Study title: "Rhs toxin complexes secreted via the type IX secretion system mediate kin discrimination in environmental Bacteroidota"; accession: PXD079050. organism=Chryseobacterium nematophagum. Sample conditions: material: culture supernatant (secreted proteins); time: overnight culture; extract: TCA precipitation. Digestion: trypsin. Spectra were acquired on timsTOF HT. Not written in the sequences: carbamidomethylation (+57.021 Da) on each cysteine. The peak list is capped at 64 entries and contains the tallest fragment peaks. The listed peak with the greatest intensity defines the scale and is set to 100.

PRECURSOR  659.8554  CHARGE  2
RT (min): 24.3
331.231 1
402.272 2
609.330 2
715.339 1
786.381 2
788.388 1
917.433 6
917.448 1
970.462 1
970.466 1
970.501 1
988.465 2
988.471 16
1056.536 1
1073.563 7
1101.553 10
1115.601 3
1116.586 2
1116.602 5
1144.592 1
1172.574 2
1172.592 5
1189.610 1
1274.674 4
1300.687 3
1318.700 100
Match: TTAQTREEAIAK (confidence 99%)
Modifications: none
Formula: C54H95N17O21
Error: +5.6 ppm
Matched intensity: 86%
Backbone bonds with an ion: 7 of 11
Protein: Biotin carboxylase (accC, A0A3M7L812)
Residues: 389-400
Termini: one end was not made by the enzyme
Residues whose order the peaks leave open: A3-E7
Labelled peaks: 331.23 -> y3, 402.27 -> y4, 609.33 -> y11++, 788.39 -> b7, 917.43 -> b8, 970.46 -> b9-H2O, 988.47 -> b9, 1073.56 -> a10, 1101.55 -> b10, 1116.60 -> y10, 1144.59 -> a11, 1172.59 -> b11, 1318.70 -> p